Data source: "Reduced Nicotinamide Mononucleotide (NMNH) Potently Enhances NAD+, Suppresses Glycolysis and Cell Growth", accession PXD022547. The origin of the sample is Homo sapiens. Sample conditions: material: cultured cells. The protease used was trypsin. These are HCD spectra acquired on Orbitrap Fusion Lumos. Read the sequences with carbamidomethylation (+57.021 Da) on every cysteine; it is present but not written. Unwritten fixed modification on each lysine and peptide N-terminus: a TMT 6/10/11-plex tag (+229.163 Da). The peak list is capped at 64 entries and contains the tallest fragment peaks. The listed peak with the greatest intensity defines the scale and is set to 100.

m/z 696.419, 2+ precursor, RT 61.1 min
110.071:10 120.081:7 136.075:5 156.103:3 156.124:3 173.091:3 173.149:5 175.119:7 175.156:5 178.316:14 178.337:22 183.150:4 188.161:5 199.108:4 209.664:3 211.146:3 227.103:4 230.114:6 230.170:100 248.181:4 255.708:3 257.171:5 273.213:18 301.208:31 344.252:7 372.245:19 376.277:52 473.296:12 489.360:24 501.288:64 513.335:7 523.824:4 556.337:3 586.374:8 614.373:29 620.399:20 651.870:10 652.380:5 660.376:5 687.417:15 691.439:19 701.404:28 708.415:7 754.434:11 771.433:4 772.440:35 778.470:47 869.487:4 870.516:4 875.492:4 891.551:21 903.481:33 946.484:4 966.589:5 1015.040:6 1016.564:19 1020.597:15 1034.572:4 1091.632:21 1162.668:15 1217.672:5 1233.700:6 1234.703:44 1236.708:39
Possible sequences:
1. AAEISAMLK - firm, 99%
Calculated monoisotopic mass: 1390.8260 Da
Intensity explained: 68%
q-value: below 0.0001
Protein: Ribonucleases P/MRP protein subunit POP1 (POP1, Q99575)
Location: 112-120
Organism: Homo sapiens
Measured neutral mass: 1390.823 Da
Residues whose order the peaks leave open: none
Matched peaks: whole tag = 230.170 | b(3) = 501.288 | y(1) = 376.277 | y(5) = 778.470 | b(6) = 772.440 | b(7) = 903.481 | b(1) = 301.208 | b(4) = 614.373 | b(5) = 701.404 | y(2) = 489.360 | y(8) = 1091.632 | y(6) = 891.551 | y(3) = 620.399 | b(2) = 372.245 | y(4) = 691.439 | b(8) = 1016.564 | a(1) = 273.213 | parent-H2O++ = 687.417 | y(7) = 1020.597 | a(3) = 473.296 | b(6)-H2O = 754.434 | a(4) = 586.374 | a(2) = 344.252 | a(7) = 875.492